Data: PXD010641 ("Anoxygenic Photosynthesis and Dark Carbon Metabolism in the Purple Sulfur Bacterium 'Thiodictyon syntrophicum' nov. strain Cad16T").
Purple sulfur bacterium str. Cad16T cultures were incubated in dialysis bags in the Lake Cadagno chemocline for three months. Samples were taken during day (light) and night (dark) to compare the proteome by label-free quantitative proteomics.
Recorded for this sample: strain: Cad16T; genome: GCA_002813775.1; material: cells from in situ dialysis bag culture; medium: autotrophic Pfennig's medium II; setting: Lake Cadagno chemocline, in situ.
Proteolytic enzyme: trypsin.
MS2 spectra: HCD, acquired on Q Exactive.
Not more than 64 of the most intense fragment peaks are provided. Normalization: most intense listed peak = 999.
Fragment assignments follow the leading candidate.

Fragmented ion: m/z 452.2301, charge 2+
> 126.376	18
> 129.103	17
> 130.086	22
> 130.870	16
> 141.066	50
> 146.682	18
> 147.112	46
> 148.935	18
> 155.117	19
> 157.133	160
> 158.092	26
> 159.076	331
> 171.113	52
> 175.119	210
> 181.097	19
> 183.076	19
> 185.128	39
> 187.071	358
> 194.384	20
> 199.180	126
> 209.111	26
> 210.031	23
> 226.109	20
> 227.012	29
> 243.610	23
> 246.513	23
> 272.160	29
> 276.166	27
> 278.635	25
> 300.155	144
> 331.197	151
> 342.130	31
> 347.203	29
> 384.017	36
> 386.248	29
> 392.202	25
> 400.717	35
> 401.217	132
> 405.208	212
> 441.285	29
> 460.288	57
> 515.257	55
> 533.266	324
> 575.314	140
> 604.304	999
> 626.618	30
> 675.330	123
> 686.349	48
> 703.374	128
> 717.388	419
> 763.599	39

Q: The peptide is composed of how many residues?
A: 8 amino acid residues.

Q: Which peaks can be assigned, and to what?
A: 175.119 is y1, 405.208 is y3, 533.266 is y4, 604.304 is y5, 717.388 is y6, 187.071 is b2, 300.155 is b3, 158.092 is y1-NH3, 515.257 is y4-H2O, 159.076 is a2, 272.160 is a3, 157.133 is internal AL-CO, 185.128 is internal AL

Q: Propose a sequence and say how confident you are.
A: DALAQTER
Confidence in the match: 0.99

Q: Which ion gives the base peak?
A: Identity of m/z 604.304: y5 - the last 5 residues (AQTER), charge 1+.

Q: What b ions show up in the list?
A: b2 and b3.

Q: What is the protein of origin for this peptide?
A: Lysozyme inhibitor LprI-like N-terminal domain-containing protein (THSYN_15735, A0A2K8U9L9), residues 51 to 58.

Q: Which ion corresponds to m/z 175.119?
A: That peak, m/z 175.119, is y1: the last residue (R), charge 1+.